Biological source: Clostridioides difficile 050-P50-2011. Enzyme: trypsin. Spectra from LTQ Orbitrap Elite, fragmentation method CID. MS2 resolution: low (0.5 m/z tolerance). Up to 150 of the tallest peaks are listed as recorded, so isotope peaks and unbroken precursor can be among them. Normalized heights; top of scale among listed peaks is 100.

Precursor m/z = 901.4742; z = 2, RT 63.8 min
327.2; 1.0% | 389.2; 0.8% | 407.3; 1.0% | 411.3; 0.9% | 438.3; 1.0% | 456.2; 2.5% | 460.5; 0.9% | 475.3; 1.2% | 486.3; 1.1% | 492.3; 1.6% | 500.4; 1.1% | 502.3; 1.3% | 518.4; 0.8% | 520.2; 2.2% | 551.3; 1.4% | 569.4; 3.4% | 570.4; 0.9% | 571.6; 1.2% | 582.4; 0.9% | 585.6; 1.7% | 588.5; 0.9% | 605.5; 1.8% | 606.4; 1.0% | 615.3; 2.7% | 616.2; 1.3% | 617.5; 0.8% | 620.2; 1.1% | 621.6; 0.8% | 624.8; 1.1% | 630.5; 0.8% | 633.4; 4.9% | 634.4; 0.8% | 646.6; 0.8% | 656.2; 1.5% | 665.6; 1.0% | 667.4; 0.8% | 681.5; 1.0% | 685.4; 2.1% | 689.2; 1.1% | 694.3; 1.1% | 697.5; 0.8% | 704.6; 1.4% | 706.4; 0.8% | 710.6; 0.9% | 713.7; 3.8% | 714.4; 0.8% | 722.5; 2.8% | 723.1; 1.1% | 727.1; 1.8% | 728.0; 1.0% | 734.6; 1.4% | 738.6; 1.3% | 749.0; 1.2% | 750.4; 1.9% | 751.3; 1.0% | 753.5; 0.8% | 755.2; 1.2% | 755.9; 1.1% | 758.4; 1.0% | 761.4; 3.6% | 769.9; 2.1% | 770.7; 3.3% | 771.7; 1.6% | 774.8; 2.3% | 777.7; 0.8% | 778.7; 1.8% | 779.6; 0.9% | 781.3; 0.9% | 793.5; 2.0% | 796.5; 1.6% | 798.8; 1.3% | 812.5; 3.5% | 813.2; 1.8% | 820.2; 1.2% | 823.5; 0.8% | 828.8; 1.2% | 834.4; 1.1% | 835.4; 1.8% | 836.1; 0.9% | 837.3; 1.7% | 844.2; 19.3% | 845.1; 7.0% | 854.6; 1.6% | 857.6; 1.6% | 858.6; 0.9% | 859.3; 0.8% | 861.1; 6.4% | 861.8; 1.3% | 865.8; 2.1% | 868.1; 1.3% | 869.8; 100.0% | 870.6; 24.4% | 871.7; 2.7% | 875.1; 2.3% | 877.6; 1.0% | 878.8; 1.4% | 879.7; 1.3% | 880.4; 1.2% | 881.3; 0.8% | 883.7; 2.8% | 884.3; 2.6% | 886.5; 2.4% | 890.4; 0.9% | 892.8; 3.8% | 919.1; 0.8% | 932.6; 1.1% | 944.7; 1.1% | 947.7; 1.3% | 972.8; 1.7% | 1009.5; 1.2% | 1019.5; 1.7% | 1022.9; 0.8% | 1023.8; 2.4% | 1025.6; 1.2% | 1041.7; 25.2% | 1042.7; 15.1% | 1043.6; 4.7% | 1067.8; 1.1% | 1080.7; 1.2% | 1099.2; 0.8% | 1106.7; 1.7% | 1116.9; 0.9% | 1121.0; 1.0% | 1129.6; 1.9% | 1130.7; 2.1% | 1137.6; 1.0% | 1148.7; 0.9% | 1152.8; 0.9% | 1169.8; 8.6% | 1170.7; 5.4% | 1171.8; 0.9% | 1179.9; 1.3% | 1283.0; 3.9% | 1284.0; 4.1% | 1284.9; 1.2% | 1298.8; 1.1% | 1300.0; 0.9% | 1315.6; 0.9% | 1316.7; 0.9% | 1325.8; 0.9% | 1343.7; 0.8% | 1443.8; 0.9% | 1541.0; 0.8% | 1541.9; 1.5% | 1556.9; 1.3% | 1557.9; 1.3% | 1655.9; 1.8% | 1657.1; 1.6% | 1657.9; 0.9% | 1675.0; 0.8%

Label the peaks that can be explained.
1041.7 (y9), 1169.8 (y10 +K), 1283.0 (y11 +L), 844.2 (y15++), 520.2 (b5), 633.4 (b6 +L), 761.4 (b7 +K), 722.5 (b13++), 1023.8 (y9-H2O), 615.3 (b6-H2O), 892.8 (p-H2O++), 616.2 (b6-H2O 13C), 634.4 (b6 13C), 1042.7 (y9 13C), 1170.7 (y10 13C)

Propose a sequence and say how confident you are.
DM[+15.9949]SGLLKPYSAYTLVK, almost certain